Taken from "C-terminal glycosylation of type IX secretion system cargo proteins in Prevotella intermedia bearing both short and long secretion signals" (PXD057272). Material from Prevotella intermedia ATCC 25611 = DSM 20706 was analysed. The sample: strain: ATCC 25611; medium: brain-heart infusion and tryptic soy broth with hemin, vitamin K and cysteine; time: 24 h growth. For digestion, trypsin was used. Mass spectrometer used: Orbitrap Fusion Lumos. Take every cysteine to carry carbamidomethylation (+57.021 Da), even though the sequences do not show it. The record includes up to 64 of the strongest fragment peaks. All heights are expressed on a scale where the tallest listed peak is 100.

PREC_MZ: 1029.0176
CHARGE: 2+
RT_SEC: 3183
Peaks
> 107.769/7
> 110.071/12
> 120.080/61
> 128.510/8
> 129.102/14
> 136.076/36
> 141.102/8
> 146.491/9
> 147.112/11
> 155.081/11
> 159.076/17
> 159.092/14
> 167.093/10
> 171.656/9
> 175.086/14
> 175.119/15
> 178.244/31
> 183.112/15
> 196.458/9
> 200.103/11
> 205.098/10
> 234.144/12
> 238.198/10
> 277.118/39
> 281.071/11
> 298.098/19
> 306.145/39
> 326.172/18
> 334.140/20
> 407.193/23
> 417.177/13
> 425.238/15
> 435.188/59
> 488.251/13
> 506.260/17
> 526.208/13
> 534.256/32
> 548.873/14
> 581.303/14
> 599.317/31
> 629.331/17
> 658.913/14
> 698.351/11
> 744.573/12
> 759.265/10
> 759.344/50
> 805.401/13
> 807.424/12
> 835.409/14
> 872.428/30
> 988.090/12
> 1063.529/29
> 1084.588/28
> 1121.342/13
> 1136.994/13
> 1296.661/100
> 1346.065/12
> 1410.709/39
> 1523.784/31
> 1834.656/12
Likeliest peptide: TGFEVLNPDLVICHLDSK - 99%
Modifications: only the fixed ones
Formula: C91H145N23O29S
Error: -4.5 ppm
Share of listed intensity explained: 65%
From protein: DNA-directed RNA polymerase subunit alpha (rpoA, A0A2G8I966)
Residues: 120-137
Species: Prevotella intermedia
Precursor neutral mass: 2056.021 Da
Residues whose order the peaks leave open: T1-G2, P8-D9, L10-V11, H14-D16
What each peak is: y1 +K = 147.112; y2 +S = 234.144; y5 +HLD = 599.317; y6 +C = 759.344; y7 +I = 872.428; y9 +LV = 1084.588; y11 +PD = 1296.661; y12 +N = 1410.709; y13 +L = 1523.784; b2 +TG = 159.076; b3 +F = 306.145; b4 +E = 435.188; b5 +V = 534.256; y1-18 = 129.102; y5-18 = 581.303; b4-18 = 417.177; b6-18 = 629.331; a4 = 407.193; a5 = 506.260; internal GF = 205.098; internal FE = 277.118; internal CH = 298.098; internal PDL = 326.172; internal GFE = 334.140; internal PDLV = 425.238; internal CHLD = 526.208; internal PDLVIC = 698.351; imm(H) = 110.071; imm(F) = 120.080